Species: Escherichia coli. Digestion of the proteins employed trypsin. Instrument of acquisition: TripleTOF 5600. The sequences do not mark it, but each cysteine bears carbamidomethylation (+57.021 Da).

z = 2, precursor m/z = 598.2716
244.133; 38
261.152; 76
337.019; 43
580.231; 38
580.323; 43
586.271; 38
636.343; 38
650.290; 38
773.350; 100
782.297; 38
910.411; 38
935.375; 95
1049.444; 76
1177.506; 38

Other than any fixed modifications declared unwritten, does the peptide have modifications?
None to report.

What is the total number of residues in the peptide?
10 residues.

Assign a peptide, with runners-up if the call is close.
DGLHYFSDNK (0.99)

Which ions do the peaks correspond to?
y6 = 773.35, b8 = 935.38, y2 = 261.15, b9 = 1049.44, y2-NH3 = 244.13, b5 = 586.27, y7 = 910.41

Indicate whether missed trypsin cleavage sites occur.
Missed sites: 0.

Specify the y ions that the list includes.
y2, y6 and y7.